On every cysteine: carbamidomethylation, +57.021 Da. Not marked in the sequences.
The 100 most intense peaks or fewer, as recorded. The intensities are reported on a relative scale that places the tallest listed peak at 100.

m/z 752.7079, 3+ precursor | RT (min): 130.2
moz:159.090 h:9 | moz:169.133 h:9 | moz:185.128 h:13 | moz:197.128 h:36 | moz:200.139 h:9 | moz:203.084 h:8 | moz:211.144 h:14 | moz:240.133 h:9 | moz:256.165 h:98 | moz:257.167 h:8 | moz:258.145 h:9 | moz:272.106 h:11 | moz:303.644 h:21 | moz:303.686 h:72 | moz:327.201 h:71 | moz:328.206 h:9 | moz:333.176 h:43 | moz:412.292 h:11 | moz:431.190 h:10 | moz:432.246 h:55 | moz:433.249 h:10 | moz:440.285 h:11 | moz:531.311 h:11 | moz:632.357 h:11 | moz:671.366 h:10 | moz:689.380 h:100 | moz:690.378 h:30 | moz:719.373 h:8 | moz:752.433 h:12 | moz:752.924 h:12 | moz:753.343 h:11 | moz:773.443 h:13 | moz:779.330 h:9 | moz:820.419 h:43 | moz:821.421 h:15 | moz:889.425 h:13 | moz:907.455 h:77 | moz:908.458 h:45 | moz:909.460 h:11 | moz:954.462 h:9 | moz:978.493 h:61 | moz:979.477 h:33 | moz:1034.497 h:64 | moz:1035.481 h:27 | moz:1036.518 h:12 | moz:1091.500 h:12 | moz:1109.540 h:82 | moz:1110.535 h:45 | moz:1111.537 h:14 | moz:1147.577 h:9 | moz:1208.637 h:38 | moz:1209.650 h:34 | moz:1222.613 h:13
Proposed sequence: AALAIMDSNFIMASMGTVVGEK
How sure: very high
Lower-ranked matches: none in contention
Explained intensity: 69%
Backbone bonds with an ion: 13 of 21
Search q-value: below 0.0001
Taxon: Streptococcus mutans
Precursor neutral mass: 2255.102 Da
Stretches of unproven order: A1-L3, M6-F10, G20-K22
Interpreted peaks: y7 (689.380), b3 (256.165), y11 (1109.540), y9 (907.455), b4 (327.201), b10 (1034.497), y10 (978.493), y4 (432.246), y11 M+1 (1110.535), y9 M+1 (908.458), y8 (820.419), y3 (333.176), y7 M+1 (690.378), y8 M+1 (821.421), y11 M+2 (1111.537), AL internal (185.128), y12 (1222.613), y6 (632.357), b5 (440.285), y5 (531.311), a5 (412.292), y9 M+2 (909.460), y4 M+1 (433.249), y7-H2O (671.366), y2-H2O (258.145), b11 (1147.577), b4 M+1 (328.206), b3 M+1 (257.167), MA internal (203.084)

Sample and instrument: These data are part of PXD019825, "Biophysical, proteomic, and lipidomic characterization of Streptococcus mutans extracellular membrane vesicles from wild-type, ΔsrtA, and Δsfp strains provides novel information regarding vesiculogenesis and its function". Origin (species): Streptococcus mutans serotype C. Recorded for this sample: material: cytoplasmic membrane; medium: Terleckyj defined medium; genotype: wild type. Protein digestion was performed with trypsin. The mass spectrometer was Q Exactive HF.